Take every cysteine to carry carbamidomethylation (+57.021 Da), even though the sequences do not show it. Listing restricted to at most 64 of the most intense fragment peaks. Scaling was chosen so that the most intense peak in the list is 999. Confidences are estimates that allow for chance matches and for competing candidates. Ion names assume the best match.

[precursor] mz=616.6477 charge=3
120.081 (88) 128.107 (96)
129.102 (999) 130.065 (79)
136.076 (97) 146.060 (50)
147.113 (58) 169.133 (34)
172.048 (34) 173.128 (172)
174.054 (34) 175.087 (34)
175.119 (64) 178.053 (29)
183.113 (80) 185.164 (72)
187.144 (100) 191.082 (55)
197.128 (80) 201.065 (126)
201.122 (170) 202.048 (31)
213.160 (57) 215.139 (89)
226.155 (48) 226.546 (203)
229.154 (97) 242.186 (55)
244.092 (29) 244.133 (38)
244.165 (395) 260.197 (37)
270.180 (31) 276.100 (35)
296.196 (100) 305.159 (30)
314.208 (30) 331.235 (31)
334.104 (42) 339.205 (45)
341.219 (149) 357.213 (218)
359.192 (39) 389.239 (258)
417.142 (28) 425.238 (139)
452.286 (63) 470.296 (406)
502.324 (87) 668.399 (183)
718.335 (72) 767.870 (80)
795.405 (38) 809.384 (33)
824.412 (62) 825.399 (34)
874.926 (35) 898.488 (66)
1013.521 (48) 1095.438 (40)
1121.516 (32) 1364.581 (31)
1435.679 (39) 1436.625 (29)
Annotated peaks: 129.102 = y(1)-H2O, 244.165 = y(2), 173.128 = a(2), 201.122 = b(2), 341.219 = y(3), 296.196 = b(3)-H2O, 136.076 = Y immonium, 767.870 = y(12)++, 183.113 = b(2)-H2O, 718.335 = y(11)++, 824.412 = y(13)++, 147.113 = y(1), 226.155 = y(2)-H2O, 1435.679 = y(11), 874.926 = y(14)++, 314.208 = b(3)
Proposed peptide: VTLVANENYW[Dioxidation]REPPK (0.65)

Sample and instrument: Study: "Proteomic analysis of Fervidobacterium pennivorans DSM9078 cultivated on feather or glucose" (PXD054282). Species: Fervidobacterium pennivorans DSM 9078. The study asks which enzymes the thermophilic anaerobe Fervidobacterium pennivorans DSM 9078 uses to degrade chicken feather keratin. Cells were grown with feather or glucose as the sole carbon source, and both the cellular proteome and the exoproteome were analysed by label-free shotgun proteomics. Experimental condition: strain: DSM 9078; genome: CP003260. Protein digestion was performed with trypsin. The peptides were measured on Orbitrap Exploris 480.